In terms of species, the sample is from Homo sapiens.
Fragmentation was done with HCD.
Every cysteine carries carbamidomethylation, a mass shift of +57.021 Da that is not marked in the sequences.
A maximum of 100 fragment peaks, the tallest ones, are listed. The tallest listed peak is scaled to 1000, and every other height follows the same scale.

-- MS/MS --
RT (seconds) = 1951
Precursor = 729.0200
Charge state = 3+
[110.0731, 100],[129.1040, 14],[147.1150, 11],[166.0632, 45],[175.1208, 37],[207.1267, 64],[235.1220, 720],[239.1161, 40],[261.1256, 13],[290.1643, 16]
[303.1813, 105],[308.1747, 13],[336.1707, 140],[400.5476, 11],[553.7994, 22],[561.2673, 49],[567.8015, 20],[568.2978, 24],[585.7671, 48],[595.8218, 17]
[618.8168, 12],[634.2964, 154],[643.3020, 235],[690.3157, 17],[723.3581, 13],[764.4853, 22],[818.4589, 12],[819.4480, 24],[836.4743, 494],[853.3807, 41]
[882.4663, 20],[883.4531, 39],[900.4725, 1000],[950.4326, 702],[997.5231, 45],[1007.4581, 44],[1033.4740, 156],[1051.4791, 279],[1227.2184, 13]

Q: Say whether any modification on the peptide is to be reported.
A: Yes, the peptide is modified: oxidation on M4.

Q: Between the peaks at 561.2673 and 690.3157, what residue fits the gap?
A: gap=129.0484; residue=glutamate (E); residue mass=129.0426

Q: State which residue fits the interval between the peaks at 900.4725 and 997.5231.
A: The two peaks differ by 97.0506; this matches proline (P), residue mass 97.0528.

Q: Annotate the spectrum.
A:
175.1208 y1 +R
303.1813 y2 +Q
561.2673 y4 +EE
690.3157 y5 +E
853.3807 y6 +Y
950.4326 y7 +P
1051.4791 y8 +T
643.3020 y10^2 +PH
900.4725 b8
997.5231 b9 +P
567.8015 b10^2 +H
1033.4740 y8-H2O
585.7671 y9-H2O^2
634.2964 y10-H2O^2
308.1747 b3-NH3
836.4743 b8-CH4SO
882.4663 b8-H2O
883.4531 b8-NH3
723.3581 parent-NH3^3
207.1267 internal PH-CO
235.1220 internal PH
239.1161 internal HT
261.1256 internal PY
336.1707 internal PHT
110.0731 imm(H)
568.2978 b10^2+i

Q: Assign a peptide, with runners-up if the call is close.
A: RPAM[Oxidation]VLTDPHTPYEEEQR, probability 0.99

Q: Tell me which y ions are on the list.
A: y1, y2, y4, y5, y6, y7, y8 and y10.

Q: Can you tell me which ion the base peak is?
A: The ion at m/z 900.4725 is b8, corresponding to the first 8 residues (RPAMVLTD), charge 1+.

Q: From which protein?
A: Interleukin-17 receptor A (IL17RA, Q96F46), residues 770 to 787.

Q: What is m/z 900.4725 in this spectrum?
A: The ion b8 gives the peak at m/z 900.4725; it corresponds to the first 8 residues (RPAMVLTD), charge 1+.